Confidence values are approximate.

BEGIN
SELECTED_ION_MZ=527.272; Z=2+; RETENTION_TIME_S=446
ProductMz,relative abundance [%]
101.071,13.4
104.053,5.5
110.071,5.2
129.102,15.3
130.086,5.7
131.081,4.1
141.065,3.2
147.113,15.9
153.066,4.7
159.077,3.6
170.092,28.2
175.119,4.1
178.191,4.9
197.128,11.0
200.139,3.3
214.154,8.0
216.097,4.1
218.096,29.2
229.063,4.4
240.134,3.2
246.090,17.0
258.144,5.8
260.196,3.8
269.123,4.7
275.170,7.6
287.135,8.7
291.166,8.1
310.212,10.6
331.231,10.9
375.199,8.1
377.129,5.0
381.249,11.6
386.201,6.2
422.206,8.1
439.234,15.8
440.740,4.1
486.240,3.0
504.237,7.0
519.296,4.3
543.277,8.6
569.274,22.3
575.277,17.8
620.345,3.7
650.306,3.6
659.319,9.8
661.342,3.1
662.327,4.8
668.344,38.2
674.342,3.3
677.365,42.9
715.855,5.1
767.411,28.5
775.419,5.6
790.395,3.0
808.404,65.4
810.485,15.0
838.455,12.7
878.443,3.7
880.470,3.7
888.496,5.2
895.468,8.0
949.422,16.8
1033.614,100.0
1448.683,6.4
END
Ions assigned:
668.344 → y6
767.411 → y7
569.274 → y5
147.113 → y1
439.234 → y8-H2O²⁺
129.102 → y1-H2O
101.071 → imm Q
287.135 → b3
291.166 → y3
422.206 → y4
895.468 → y8
386.201 → b4
130.086 → y1-NH3
104.053 → imm M
269.123 → b3-H2O
131.081 → a2
878.443 → y8-NH3
159.077 → b2
141.065 → b2-H2O
Candidates, best first:
1) ASQVVFMSGK 0.99
Modified residues: none | Calculated monoisotopic mass: 1052.5325 Da | Share of listed intensity explained: 29% | Bond coverage: 7 of 9 | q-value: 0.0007 | Observed mass: 1052.529 Da
Apparently also in the isolation window: NMMGTMIQK (2+, m/z 527.25): b2 246.090, y2 275.170, b3 377.129, y4 519.296, y5 620.345, y6 677.365, y7 808.404

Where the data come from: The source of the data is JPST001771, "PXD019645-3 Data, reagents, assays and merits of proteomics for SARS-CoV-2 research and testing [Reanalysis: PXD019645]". Enzymatic digestion was performed using trypsin. Spectra were acquired on Orbitrap Fusion Lumos.